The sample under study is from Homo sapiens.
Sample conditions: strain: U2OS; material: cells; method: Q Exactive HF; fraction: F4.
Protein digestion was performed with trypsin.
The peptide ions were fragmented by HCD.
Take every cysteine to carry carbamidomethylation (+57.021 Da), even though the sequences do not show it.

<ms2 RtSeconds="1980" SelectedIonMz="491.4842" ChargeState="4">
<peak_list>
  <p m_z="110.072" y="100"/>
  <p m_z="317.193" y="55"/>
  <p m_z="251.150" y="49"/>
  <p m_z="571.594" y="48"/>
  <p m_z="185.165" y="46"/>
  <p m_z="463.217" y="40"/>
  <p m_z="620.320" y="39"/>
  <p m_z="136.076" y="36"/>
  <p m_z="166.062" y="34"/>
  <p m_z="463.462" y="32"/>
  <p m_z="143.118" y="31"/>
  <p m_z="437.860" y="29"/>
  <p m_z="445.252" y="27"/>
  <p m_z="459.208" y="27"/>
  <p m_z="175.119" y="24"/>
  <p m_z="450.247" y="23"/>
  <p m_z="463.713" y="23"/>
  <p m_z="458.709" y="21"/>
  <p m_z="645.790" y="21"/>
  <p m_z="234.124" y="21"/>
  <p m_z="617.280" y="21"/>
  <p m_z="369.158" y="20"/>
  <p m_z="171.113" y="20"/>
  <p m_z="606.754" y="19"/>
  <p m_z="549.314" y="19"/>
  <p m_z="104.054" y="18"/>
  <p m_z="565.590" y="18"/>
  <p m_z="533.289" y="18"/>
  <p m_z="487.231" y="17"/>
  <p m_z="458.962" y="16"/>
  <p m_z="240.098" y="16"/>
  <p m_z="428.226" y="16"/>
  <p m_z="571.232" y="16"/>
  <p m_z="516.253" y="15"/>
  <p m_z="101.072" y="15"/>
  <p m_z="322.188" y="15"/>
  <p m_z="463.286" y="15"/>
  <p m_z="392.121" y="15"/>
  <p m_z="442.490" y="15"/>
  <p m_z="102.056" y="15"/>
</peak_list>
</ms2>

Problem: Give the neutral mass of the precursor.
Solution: M = (m/z − 1.00728) × 4 = 1961.908 Da.

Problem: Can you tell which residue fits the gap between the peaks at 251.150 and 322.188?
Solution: A residue mass of 71.037, that of alanine (A), matches the observed gap of 71.038.

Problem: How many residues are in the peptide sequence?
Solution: The peptide has 16 residues.

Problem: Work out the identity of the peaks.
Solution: y1 +R = 175.119 | y4 +NML = 533.289 | y5 +S = 620.320 | y7++ +CH = 459.208 | y10++ +MEI = 645.790 | y14+++ = 571.594 | y15+++ +H = 617.280 | b2 +IH = 251.150 | b3 +A = 322.188 | precursor-NH3++++ = 487.231 | imm. E = 102.056 | imm. M = 104.054 | imm. H = 110.072

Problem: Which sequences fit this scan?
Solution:
- IHAVDHMEICHSNMLR (prob. 99%)

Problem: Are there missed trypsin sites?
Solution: Zero.